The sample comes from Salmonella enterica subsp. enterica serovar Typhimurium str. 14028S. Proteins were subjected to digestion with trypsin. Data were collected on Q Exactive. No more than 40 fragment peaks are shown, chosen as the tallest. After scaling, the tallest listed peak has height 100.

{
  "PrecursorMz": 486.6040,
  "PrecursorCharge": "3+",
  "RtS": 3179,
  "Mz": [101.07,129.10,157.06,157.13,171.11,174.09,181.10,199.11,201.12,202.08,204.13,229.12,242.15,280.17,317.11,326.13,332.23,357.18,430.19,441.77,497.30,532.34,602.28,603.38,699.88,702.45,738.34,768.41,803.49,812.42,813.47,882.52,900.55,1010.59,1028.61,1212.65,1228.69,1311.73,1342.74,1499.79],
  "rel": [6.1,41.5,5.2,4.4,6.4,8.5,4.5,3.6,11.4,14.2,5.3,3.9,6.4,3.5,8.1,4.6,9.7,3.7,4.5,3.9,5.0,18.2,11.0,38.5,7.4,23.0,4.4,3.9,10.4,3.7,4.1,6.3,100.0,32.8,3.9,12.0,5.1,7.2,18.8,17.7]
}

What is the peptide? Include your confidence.
NSDIQPTVASLKGK
P(correct): 99%

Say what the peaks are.
204.13: y2 +GK, 332.23: y3 +K, 532.34: y5 +SL, 603.38: y6 +A, 702.45: y7 +V, 803.49: y8 +T, 900.55: y9 +P, 1028.61: y10 +Q, 202.08: b2 +NS, 317.11: b3 +D, 430.19: b4 +I, 129.10: y1-H2O, 441.77: y9-H2O++, 1010.59: y10-H2O, 738.34: b7-H2O, 174.09: a2, 171.11: int. VA, 181.10: int. PT-H2O, 199.11: int. PT, 201.12: int. TV, 229.12: int. DI, 242.15: int. IQ, 357.18: int. DIQ, 101.07: imm. Q

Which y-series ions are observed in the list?
y2, y3, y5, y6, y7, y8, y9 and y10.

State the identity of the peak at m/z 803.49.
Ion: y8. m/z: 803.49. Corresponds to the last 8 residues (TVASLKGK), charge 1+.